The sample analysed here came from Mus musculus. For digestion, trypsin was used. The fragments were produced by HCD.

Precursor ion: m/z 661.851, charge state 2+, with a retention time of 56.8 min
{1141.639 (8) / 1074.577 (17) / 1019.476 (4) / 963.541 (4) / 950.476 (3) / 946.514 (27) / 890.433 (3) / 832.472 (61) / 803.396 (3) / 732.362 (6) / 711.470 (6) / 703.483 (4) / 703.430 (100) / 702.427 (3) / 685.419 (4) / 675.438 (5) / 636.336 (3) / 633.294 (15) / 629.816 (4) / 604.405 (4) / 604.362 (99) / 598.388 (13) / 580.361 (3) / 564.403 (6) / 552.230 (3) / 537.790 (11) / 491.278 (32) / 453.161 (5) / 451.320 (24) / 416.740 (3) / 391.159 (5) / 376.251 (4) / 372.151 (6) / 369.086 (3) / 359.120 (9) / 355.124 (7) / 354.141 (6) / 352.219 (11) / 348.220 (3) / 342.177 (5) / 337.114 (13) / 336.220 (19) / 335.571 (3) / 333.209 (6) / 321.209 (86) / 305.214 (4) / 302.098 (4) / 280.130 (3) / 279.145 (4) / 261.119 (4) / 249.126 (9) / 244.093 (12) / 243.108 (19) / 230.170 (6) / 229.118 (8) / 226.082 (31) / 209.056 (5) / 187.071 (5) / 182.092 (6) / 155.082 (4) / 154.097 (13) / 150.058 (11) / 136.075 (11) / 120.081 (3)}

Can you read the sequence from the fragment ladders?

The precursor m/z of 661.851 at charge 2+ translates to a neutral mass of 1321.687 Da.

b-ion ladder, read starting at the N-terminus, from a single proton (1.007):
b1 376.251: +375.244 = A with the terminal +304.21
b2 491.278: +115.027 = D
b3 604.362: +113.084 = L/I
b4 703.430: +99.068 = V
b5 832.472: +129.042 = E
b6 946.514: +114.042 = N
b7 1074.577: +128.063 = Q
Last b ion to MH+ minus water: 230.11 = a gap that may be E + T, or M + V (this step gives no order)

From these steps alone: [TMTpro]-ADLVENQ[230.11 Da]. Any L could be I.

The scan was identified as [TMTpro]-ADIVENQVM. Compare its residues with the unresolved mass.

230.11 Da is VM, whose residues add up to 230.109.
The peptide's calculated mass is 1321.687 Da.

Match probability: 0.99
Identified fragments: 150.058 is y1, 226.082 is int(EN-H2O), 229.118 is int(DI), 243.108 is int(NQ), 244.093 is int(EN), 249.126 is y2, 305.214 is intact tag, 342.177 is int(NQV), 354.141 is int(ENQ-H2O), 372.151 is int(ENQ), 376.251 is b1, 491.278 is b2, 604.362 is b3, 675.438 is a4, 685.419 is b4-H2O, 703.430 is b4, 832.472 is b5, 946.514 is b6, 1074.577 is b7